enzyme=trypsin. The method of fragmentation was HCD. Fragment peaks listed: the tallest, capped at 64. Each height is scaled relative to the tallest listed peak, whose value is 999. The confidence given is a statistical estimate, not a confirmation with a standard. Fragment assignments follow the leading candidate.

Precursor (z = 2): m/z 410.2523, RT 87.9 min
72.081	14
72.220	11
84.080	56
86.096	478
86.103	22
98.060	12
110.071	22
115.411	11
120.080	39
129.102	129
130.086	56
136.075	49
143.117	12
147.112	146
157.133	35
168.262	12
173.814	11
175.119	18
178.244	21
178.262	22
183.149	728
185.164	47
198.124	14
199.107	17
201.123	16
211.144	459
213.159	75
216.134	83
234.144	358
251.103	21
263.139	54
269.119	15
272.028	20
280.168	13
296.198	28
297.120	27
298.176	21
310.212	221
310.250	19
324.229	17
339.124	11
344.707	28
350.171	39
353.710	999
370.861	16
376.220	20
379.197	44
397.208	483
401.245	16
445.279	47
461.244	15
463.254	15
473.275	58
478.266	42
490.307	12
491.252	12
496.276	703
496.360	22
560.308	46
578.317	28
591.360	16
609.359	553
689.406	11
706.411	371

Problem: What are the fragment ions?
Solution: {"y1": 147.11, "y2": 234.14, "y3": 397.21, "y4": 496.28, "y5": 609.36, "y6": 706.41, "y6(2+)": 353.71, "b2": 211.14, "b3": 324.23, "y1-H2O": 129.10, "y1-NH3": 130.09, "y2-H2O": 216.13, "y3-H2O": 379.20, "y4-H2O": 478.27, "y6-H2O(2+)": 344.71, "a2": 183.15, "prec-H2O(2+)": 401.25, "int(IV-CO)": 185.16, "int(IV)": 213.16, "int(YS)": 251.10, "int(VY)": 263.14, "int(PIV)": 310.21, "int(VYS)": 350.17, "int(IVY)": 376.22, "int(IVYS)": 463.25, "int(PIVY)": 473.28, "int(PIVYS)": 560.31, "immonium V": 72.08, "immonium K-NH3": 84.08, "immonium L/I": 86.10, "immonium Y": 136.08}

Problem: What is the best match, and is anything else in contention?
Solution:
#1 LPIVYSK 99%

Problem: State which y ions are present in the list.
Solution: y1, y2, y3, y4, y5 and y6.

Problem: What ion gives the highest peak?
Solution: Ion: y6(2+). m/z: 353.710. Corresponds to the last 6 residues (PIVYSK), charge 2+.